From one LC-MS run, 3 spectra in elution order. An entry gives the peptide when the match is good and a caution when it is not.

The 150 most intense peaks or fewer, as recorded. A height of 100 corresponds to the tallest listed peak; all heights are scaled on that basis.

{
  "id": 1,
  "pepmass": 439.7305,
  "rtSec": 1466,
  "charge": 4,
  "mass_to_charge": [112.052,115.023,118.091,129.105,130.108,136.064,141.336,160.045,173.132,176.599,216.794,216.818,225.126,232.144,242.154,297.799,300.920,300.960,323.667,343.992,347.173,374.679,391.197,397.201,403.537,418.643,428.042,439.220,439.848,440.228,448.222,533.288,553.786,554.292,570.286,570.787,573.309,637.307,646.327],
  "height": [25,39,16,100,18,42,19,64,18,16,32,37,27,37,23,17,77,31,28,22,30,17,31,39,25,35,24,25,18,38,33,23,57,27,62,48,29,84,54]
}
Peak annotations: none
Peptide: not identified

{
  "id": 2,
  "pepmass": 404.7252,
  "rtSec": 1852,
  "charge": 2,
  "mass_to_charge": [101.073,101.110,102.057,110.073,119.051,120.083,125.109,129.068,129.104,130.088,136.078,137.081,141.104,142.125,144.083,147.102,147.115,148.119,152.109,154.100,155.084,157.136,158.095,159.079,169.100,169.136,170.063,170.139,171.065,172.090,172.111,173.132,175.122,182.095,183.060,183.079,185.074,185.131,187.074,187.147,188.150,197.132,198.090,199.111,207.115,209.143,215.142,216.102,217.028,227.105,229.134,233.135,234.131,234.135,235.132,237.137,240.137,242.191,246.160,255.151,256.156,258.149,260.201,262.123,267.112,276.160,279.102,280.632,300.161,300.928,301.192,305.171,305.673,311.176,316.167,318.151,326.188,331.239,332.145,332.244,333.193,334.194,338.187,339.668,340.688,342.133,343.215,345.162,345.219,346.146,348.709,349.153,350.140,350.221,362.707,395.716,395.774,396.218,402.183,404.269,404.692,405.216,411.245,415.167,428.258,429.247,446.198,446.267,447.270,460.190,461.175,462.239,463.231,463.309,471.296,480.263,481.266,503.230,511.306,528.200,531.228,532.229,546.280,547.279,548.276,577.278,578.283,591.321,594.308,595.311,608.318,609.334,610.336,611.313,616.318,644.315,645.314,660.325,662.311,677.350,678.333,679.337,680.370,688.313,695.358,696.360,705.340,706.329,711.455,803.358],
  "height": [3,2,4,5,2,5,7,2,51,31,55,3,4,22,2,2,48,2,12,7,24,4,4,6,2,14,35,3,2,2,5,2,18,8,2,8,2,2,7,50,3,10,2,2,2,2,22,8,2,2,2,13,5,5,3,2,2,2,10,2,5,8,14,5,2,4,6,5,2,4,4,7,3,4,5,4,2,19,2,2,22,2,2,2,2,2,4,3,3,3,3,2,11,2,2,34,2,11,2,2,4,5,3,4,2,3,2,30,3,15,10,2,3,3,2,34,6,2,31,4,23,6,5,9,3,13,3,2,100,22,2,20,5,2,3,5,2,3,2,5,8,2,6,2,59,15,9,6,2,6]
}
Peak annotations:
120.083,Imm-F
158.095,y1-NH3+
175.122,y1+
187.147,a2+
188.150,a2+ M+1
197.132,b2-H2O+
215.142,b2+
229.134,y2-NH3+
246.160,y2+
301.192,a3+
311.176,b3-H2O+
316.167,y3-NH3+
333.193,y3+
334.194,y3+ M+1
339.668,y6-NH3++
349.153,int NFS
395.716,precursor-H2O++
396.218,precursor-H2O++ M+1
480.263,y4+
481.266,y4+ M+1
577.278,y5-NH3+
578.283,y5-NH3+ M+1
594.308,y5+
595.311,y5+ M+1
616.318,b6-H2O+
677.350,y6-H2O+
678.333,y6-NH3+
679.337,y6-NH3+ M+1
695.358,y6+
696.360,y6+ M+1
Peptide: LTNFSAR
Match probability: 0.98
Intensity explained: 37%; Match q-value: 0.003

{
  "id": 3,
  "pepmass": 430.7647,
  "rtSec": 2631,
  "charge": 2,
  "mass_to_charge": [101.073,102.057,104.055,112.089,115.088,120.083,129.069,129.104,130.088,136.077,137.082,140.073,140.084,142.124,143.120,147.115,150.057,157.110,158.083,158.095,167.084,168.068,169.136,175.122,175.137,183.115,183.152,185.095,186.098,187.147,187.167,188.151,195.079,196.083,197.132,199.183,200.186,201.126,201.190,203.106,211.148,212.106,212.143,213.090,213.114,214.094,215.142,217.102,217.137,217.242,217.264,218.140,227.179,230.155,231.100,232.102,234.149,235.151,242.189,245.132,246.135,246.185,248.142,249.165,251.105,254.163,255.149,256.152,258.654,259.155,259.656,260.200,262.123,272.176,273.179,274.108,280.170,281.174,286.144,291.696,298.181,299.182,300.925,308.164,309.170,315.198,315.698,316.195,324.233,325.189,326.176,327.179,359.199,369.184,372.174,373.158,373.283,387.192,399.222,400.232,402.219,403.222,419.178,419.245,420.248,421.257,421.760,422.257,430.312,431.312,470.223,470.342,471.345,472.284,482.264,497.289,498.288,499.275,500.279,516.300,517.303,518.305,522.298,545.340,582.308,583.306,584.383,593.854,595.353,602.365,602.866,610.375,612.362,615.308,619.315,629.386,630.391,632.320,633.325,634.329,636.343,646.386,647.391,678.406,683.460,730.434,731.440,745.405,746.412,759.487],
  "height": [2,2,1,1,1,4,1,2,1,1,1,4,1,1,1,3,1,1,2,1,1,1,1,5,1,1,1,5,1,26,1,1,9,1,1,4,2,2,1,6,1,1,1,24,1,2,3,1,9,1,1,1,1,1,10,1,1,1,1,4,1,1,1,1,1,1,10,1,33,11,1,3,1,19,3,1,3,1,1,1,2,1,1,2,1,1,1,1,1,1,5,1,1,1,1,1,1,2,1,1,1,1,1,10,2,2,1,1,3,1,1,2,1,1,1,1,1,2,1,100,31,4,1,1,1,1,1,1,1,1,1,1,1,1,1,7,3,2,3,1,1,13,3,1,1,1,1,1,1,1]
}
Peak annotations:
129.104,y1-H2O+
130.088,y1-NH3+
147.115,y1+
187.147,a2+
188.151,a2+ M+1
197.132,b2-H2O+
215.142,b2+
242.189,y2-H2O+
260.200,y2+
298.181,b3-H2O+
299.182,b3-H2O+ M+1
316.195,b3+
373.283,y3+
545.340,y5+
646.386,y6+
647.391,y6+ M+1
Peptide: TITDGLLK
Match probability: 0.60
Also possible: other, probability 0.40
Probably co-isolated: ETIPFPR, charge 2, m/z 430.24; its peaks: y1+ 175.122, b2+ 231.100, y2+ 272.176, y3+ 419.245, y4+ 516.300, y5+ 629.386, y6+ 730.434

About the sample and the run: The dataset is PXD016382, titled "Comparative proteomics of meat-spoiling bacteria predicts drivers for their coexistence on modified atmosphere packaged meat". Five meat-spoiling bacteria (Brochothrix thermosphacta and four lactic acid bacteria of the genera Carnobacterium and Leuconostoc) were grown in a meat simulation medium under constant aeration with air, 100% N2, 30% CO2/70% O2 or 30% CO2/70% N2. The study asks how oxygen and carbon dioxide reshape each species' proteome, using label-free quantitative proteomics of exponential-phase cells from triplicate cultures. Digestion protease: trypsin. The fragmentation method was HCD, and the measurements were made on Q Exactive HF-X.